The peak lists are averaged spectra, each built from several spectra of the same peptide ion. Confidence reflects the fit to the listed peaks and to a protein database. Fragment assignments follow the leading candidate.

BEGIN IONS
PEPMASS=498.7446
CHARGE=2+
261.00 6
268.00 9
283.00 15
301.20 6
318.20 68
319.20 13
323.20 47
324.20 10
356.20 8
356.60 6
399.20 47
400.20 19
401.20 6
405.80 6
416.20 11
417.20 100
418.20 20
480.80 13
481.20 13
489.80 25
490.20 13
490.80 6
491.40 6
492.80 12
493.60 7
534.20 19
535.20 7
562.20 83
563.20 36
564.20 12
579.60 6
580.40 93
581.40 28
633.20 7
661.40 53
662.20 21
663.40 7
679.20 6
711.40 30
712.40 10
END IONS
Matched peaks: 318.20 [y_3]; 580.40 [y_5]; 711.40 [y_6]; 356.20 [y_6^2]; 405.80 [y_7^2]; 679.20 [b_6]; 301.20 [y_3-NH3]; 399.20 [b_4-H2O]; 417.20 [y_4 or b_4]; 489.80 [prec-H2O^2]; 581.40 [y_5 iso1]; 712.40 [y_6 iso1]
Putative peptide: EGVMYVGNK (prob. 99%)
Modified residues: none; Molecular formula: C43H69N11O14S; Share of listed intensity explained: 47%; Bond coverage: 4 of 8

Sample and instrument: Species of origin: Danio rerio. Ions fragmented via CID. Fragment tolerance: 0.5 m/z.